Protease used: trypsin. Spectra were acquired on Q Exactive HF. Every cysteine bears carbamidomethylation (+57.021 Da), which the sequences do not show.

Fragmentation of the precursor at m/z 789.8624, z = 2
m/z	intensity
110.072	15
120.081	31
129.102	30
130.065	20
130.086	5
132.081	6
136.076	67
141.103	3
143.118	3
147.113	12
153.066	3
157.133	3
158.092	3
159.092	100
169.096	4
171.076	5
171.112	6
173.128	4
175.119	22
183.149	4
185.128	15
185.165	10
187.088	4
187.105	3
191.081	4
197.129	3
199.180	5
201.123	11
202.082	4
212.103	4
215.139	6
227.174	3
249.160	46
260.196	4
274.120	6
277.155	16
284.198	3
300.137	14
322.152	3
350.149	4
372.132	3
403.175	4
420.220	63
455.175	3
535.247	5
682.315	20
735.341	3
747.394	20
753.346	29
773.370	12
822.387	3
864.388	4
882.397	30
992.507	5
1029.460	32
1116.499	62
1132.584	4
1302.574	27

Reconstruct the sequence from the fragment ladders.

The precursor is at m/z 789.8624, its charge is 2+, and its neutral mass is 1577.710 Da.

The y ions, taken from the C-terminus, build up from water plus a proton (19.018):
y1 175.119: +156.101 = R
y ion 420.220: +245.101 = maybe M + N; order not shown
y ion 535.247: +115.027 = D
y ion 682.315: +147.068 = F
y ion 753.346: +71.031 = A
y ion 882.397: +129.051 = E
y ion 1029.460: +147.063 = F
y ion 1116.499: +87.039 = S
y ion 1302.574: +186.075 = W
Intact peptide (MH+) less the final y ion: 276.14 = maybe L/I + Y; order not shown

Partial sequence: [gap 276.14]WSFEAFD[gap 245.101]R.

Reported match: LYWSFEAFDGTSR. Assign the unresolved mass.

276.14 Da is LY, whose residues add up to 276.147.
245.101 Da is GTS, whose residues add up to 245.101.
Calculated mass 1577.715 Da; observed 1577.710 Da.

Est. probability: 99%
Peak labels: [(120.081, "imm. F"), (136.076, "imm. Y"), (158.092, "y1-NH3"), (159.092, "imm. W"), (175.119, "y1"), (249.160, "a2"), (274.120, "int(WS)"), (277.155, "b2"), (350.149, "int(YW)"), (420.220, "y4"), (535.247, "y5"), (682.315, "y6"), (735.341, "y7-H2O"), (753.346, "y7"), (864.388, "y8-H2O"), (882.397, "y8"), (1029.460, "y9"), (1116.499, "y10"), (1302.574, "y11")]